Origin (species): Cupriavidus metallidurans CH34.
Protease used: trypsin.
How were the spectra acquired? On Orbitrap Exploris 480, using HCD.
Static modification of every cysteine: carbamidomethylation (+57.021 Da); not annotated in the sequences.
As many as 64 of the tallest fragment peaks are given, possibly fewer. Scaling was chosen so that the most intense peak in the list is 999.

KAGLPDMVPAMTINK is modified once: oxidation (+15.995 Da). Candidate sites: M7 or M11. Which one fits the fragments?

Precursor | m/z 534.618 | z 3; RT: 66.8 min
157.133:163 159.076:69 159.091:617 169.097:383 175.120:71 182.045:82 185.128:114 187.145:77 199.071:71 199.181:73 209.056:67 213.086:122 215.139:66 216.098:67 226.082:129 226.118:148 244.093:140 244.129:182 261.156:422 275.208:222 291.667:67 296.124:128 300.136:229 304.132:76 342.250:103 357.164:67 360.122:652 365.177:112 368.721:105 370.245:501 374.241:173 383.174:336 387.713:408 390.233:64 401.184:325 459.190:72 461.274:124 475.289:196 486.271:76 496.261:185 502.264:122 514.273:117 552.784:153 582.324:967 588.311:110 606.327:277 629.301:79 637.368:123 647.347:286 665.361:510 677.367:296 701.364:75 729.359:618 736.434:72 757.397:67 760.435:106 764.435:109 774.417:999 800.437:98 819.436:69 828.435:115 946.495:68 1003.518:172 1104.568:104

The modification lies on M7, hence KAGLPDM[Oxidation]VPAMTINK. The ion evidence from y7^2 at 387.713, b7 at 729.359 and y7 at 774.417 matches a modified M7 and not a modification on M11.

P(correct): 99%
Annotated peaks: int PA at 169.097 | int TI-CO at 187.145 | int PD at 213.086 | int TI at 215.139 | y2-NH3 at 244.129 | y2 at 261.156 | b6^2 at 291.667 | int PAM at 300.136 | int AMT at 304.132 | a4 at 342.250 | int PDM[Oxidation] at 360.122 | b4 at 370.245 | y3 at 374.241 | y7^2 at 387.713 | int PAMT at 401.184 | int PDM[Oxidation]V at 459.190 | y4 at 475.289 | int PAMTI at 514.273 | b6 at 582.324 | y5 at 606.327 | b7-CH4SO at 665.361 | y6 at 677.367 | a7 at 701.364 | b7 at 729.359 | y7-NH3 at 757.397 | b8-CH4SO at 764.435 | y7 at 774.417 | a8 at 800.437 | b8 at 828.435